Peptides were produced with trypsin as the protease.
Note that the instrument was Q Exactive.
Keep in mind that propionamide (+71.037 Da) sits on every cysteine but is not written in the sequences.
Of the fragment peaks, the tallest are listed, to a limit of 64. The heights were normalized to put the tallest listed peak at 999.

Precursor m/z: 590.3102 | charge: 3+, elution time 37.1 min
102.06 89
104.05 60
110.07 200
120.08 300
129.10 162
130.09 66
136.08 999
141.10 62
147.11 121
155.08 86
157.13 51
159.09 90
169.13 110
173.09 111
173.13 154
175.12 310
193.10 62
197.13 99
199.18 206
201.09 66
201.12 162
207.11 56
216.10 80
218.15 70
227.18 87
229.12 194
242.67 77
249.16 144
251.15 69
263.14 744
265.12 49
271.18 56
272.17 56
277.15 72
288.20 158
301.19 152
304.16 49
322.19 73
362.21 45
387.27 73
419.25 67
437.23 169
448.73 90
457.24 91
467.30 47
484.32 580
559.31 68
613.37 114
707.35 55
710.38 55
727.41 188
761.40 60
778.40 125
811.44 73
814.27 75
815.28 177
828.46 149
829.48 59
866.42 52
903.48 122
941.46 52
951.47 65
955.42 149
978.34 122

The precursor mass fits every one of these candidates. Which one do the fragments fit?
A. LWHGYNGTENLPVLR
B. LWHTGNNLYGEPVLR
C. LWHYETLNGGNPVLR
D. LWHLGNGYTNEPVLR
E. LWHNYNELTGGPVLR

D - LWHLGNGYTNEPVLR.

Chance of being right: 99%
Identified fragments: immonium E 102.06 | immonium H 110.07 | immonium Y 136.08 | immonium W 159.09 | int. PV-CO 169.13 | y1 175.12 | int. PV 197.13 | int. TN 216.10 | y4 2+ 242.67 | int. HL 251.15 | int. YT 265.12 | y2-NH3 271.18 | a2 272.17 | y2 288.20 | y3 387.27 | b3 437.23 | y4-NH3 467.30 | y4 484.32 | y5 613.37 | y6-NH3 710.38 | y6 727.41 | b7 778.40 | y7-NH3 811.44 | y7 828.46 | b8 941.46